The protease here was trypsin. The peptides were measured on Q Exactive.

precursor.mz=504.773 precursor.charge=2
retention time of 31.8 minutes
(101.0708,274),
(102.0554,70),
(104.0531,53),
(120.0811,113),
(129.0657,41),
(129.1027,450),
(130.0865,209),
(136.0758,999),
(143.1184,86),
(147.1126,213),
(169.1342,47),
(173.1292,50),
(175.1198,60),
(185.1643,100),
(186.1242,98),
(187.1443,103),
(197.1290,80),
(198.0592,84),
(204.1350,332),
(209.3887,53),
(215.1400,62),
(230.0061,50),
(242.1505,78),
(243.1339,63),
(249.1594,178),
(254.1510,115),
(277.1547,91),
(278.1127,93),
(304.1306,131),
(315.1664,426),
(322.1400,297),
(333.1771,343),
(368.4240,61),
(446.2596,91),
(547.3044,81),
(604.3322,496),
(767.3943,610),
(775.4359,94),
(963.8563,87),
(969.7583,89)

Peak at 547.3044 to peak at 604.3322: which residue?
The peaks are 57.0278 apart, matching glycine (G) with residue mass 57.0215.

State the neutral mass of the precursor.
Neutral mass: 1007.531 Da; formula: (m/z − 1.00728) × 2.

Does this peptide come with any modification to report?
No, there is none to report.

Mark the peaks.
147.1126 y1 +K, 204.1350 y2 +G, 333.1771 y3 +E, 446.2596 y4 +I, 547.3044 y5 +T, 604.3322 y6 +G, 767.3943 y7 +Y, 129.0657 b2 +GA, 242.1505 b3 +I, 129.1027 y1-H2O, 130.0865 y1-NH3, 186.1242 y2-H2O, 315.1664 y3-H2O, 101.0708 a2, 187.1443 int. TI-CO, 197.1290 int. TI-H2O, 215.1400 int. TI, 243.1339 int. IE, 249.1594 int. IY-CO, 277.1547 int. IY, 304.1306 int. YGT-H2O, 322.1400 int. YGT, 102.0554 immonium E, 136.0758 immonium Y

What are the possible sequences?
GAIYGTIEGK (prob. 0.99)